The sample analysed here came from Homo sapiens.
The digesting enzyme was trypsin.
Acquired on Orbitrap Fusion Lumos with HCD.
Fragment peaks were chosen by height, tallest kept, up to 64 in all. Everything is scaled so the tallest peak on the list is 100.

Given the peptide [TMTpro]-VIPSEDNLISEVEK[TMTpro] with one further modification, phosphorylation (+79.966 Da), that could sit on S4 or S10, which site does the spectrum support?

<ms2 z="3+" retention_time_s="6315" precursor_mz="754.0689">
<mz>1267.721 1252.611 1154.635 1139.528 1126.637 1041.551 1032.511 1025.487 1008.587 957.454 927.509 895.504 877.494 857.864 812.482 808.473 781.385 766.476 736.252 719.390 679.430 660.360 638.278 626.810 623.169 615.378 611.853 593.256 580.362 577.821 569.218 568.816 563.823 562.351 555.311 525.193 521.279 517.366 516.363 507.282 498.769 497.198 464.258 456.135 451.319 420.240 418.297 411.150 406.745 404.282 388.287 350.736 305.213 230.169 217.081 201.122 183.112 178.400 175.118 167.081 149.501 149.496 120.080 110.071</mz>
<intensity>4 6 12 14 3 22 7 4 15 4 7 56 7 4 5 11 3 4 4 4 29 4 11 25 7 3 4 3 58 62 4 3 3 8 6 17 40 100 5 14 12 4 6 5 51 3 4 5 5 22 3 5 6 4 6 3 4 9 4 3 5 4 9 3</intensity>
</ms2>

It is on S4, making the peptide [TMTpro]-VIPS[Phospho]EDNLISEVEK[TMTpro]. The ions y5 at 895.504, y6 at 1008.587 and b7 at 1139.528 fit S4 and not S10.

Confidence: almost certain
Ions assigned: internal IS-H2O 183.112; internal IS 201.122; internal SE 217.081; tag ion 305.213; b1 404.282; y1 451.319; b2 517.366; y2-H2O 562.351; y2 580.362; internal PS[Phospho]EDN 623.169; y3 679.430; internal PS[Phospho]EDNL 736.252; y4 808.473; b5-H3PO4 812.482; y5-H2O 877.494; y5 895.504; b6-H3PO4 927.509; y6 1008.587; b6 1025.487; b7-H3PO4 1041.551; b7 1139.528; b8-H3PO4 1154.635; b8 1252.611; b9-H3PO4 1267.721